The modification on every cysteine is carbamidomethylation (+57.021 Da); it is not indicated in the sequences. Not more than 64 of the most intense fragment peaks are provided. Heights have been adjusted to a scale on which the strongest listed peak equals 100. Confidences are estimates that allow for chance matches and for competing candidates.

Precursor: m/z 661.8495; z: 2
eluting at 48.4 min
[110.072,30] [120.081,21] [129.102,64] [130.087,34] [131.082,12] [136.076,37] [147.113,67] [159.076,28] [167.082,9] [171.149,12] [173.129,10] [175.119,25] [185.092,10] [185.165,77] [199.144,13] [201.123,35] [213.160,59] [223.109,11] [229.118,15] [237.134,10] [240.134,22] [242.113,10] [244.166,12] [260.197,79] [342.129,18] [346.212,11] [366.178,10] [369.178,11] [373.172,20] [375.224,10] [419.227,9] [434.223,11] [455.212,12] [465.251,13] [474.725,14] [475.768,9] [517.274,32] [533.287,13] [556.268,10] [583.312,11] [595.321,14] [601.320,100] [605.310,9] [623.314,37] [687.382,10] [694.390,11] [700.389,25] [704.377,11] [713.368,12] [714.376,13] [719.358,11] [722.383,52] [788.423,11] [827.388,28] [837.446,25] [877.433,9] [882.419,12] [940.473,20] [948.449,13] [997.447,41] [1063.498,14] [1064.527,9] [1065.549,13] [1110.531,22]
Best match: GTVDLHVPEDLK [99%]
Molecular formula: C58H95N15O20 | Theoretical neutral mass: 1321.6878 Da | Mass error: -2.5 ppm | Explained intensity: 58% | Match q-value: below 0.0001
Marked peaks: Imm-H 110.072, y1-18 129.102, y1-17 130.087, a2 131.082, y1 147.113, b2 159.076, internal-TV-28 173.129, internal-TV 201.123, internal-DL 229.118, internal-HV 237.134, b3-18 240.134, y2 260.197, internal-PED 342.129, internal-DLH 366.178, b4 373.172, y3 375.224, y7^2 419.227, internal-PEDL 455.212, y8^2 475.768, y9^2 533.287, y5-18 583.312, a6 595.321, y5 601.320, b6-18 605.310, b6 623.314, a7 694.390, y6 700.389, b7-18 704.377, b7 722.383, y7 837.446, b10 1063.498, y9 1065.549

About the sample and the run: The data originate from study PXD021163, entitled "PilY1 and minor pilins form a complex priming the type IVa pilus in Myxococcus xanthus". Sampled organism(s): Myxococcus xanthus DK 1622. The sample: strain: DK1622 derivative. Peptides were generated by digestion with trypsin. MS used: Q Exactive.